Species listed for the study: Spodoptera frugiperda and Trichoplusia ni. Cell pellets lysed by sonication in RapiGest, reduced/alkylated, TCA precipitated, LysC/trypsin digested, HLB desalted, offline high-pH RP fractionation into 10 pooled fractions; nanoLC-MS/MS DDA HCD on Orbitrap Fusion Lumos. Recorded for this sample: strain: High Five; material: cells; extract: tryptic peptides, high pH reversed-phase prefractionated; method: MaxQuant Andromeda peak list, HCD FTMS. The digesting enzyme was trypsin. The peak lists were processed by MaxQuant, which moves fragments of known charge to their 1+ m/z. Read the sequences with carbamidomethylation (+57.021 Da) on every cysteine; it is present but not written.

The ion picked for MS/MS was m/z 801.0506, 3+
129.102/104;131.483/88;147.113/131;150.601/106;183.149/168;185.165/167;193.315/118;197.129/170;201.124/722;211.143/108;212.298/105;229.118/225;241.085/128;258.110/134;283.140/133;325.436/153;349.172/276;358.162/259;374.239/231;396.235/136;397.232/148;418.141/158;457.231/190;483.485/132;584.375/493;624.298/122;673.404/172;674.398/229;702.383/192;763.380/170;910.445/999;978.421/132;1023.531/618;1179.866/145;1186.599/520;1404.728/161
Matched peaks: y1 = 147.113; y3 = 374.239; y5 = 584.375; b2 = 229.118; b3 = 358.162; b4 = 457.231; y1-18 = 129.102; y13-18^2+ = 763.380; a2 = 201.124; int. NAP = 283.140; int. CQE = 418.141
Interpretation: DIEVICQEMEEQQNAPIVQK (0.90)
PTMs: only the fixed ones; Elemental formula: C100H165N27O37S2; Calculated mass: 2400.1301 Da; Explained intensity: 34%; Bonds covered: 6 of 19